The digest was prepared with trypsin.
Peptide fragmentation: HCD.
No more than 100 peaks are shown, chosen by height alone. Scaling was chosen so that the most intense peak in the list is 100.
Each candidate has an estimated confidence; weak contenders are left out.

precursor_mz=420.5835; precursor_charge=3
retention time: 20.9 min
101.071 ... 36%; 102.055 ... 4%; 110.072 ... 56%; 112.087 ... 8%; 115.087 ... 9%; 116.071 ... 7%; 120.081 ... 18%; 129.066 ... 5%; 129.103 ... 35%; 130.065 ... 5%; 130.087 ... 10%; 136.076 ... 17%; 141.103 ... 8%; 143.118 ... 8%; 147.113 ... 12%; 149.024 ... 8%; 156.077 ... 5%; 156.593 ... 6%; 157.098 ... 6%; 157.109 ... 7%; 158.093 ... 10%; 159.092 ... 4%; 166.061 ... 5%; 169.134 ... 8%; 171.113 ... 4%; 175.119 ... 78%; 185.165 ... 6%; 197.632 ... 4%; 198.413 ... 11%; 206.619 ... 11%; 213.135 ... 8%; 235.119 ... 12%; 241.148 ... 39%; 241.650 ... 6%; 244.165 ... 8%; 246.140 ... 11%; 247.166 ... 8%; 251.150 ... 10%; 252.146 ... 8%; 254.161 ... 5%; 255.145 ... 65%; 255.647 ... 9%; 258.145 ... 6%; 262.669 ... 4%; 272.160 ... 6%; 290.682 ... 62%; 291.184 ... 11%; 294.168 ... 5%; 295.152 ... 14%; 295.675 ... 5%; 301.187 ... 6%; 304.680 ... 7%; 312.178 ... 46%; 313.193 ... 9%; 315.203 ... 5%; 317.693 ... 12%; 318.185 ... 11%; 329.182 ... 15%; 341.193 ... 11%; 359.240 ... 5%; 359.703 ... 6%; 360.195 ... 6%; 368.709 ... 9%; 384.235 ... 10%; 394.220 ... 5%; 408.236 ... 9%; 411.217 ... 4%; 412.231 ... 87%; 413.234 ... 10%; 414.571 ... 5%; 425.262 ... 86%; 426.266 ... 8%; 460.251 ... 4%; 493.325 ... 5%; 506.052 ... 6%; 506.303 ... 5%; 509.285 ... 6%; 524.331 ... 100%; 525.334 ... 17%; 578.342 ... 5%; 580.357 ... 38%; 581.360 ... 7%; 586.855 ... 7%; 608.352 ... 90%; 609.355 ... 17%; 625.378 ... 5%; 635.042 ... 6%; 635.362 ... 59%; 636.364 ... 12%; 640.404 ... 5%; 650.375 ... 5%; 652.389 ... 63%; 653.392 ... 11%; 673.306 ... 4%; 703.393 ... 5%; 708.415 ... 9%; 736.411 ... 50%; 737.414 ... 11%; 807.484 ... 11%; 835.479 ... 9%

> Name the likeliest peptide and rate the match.
SPRAPVQVIHR
Certainty: firm, 99%

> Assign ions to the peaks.
  101.07 imm(Q)
  110.07 imm(H)
  112.09 imm(R-NH3)
  156.59 y2++
  157.10 a2
  157.11 y1-H2O
  158.09 y1-NH3
  175.12 y1
  206.62 b4++
  213.14 y3++
  246.14 b5-H2O++
  251.15 internal IH
  254.16 internal PR
  255.15 b5++
  255.65 b5++ isotope
  262.67 y4++
  294.17 y2-H2O
  295.15 y2-NH3
  295.68 b6-H2O++
  304.68 b6++
  312.18 y2
  318.19 y5-NH3++
  341.19 b3
  359.70 b7-H2O++
  360.20 b7-NH3++
  368.71 b7++
  384.24 a4
  394.22 b4-H2O
  408.24 y3-NH3
  412.23 b4
  413.23 b4 isotope
  425.26 y3
  426.27 y3 isotope
  509.29 b5
  524.33 y4
  525.33 y4 isotope
  578.34 y10-NH3++
  580.36 a6
  581.36 a6 isotope
  586.86 y10++
  608.35 b6
  609.36 b6 isotope
  635.36 y5-NH3
  636.36 y5-NH3 isotope
  652.39 y5
  653.39 y5 isotope
  708.42 a7
  736.41 b7
  737.41 b7 isotope
  807.48 a8
  835.48 b8